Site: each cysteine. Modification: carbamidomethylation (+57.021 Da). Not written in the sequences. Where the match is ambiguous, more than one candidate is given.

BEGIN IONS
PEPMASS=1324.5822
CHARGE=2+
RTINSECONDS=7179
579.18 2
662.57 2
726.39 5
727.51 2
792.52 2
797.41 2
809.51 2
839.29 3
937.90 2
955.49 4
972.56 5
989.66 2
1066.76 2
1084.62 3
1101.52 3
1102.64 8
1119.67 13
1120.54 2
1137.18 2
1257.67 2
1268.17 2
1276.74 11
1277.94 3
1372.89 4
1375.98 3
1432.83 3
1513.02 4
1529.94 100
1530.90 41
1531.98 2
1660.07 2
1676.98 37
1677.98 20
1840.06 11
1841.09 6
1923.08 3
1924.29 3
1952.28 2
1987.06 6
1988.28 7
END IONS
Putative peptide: NFDGDIFYFPGVCNYIFASNCK (fairly confident, 90%)
Modifications: only the fixed ones
Formula: C122H166N28O35S2
Matched intensity: 88%
Bonds covered: 8 of 21
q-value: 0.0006
Residues whose order the peaks leave open: N1-I6, C13-I16, F17-K22
Peak labels: 726.39 y6 | 1276.74 y10 | 1375.98 y11 | 1432.83 y12 | 1529.94 y13 | 1676.98 y14 | 839.29 y14++ | 1840.06 y15 | 1987.06 y16 | 809.51 b7 | 972.56 b8 | 1119.67 b9 | 1372.89 b12 | 1923.08 b16 | 792.52 b7-NH3 | 955.49 b8-NH3 | 1101.52 b9-H2O | 1102.64 b9-NH3 | 727.51 y6 iso1 | 1120.54 b9 iso1 | 1530.90 y13 iso1 | 1677.98 y14 iso1 | 1841.09 y15 iso1

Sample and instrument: The biological source of the sample is Gallus gallus. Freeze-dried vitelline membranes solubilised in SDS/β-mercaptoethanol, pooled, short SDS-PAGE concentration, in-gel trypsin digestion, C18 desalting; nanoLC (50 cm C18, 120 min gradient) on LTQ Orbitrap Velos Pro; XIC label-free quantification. Protease for the digest: trypsin. MS instrument: LTQ Orbitrap Velos. Fragment tolerance: 0.5 m/z.